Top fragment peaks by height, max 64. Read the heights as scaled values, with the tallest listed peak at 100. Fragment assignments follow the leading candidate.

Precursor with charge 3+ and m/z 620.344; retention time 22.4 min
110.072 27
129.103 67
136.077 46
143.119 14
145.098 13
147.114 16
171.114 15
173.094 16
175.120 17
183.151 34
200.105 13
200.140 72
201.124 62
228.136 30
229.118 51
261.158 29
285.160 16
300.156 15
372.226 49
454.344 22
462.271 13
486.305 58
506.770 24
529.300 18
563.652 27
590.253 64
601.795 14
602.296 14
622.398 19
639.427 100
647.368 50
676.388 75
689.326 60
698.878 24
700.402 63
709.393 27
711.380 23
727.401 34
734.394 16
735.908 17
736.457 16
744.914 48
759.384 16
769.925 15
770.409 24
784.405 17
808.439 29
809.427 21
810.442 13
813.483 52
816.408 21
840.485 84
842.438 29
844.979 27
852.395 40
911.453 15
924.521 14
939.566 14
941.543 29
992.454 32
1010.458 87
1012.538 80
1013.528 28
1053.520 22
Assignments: 136.077 (Imm-Y); 454.344 (b4); 590.253 (y5); 601.795 (y11-H2O 2+); 602.296 (y11-NH3 2+); 622.398 (b6-NH3); 639.427 (b6); 689.326 (y6); 816.408 (y15 2+); 852.395 (y7); 992.454 (y9-H2O); 1010.458 (y9)
ID: KVIIGQPIGTYVGRDNE (90%)
Modified residues: none
Formula: C82H135N23O26
Precursor neutral mass: 1858.010 Da

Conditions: The sample was obtained from Acididesulfobacillus acetoxydans. Recorded for this sample: strain: DSM 29876; material: cells; medium: anoxic basal medium with glycerol and yeast extract; time: mid-exponential phase; treatment: sulfate as electron acceptor (20 mM sulfate). Digested with trypsin. Precursors were fragmented using HCD; instrument: Orbitrap Exploris 480.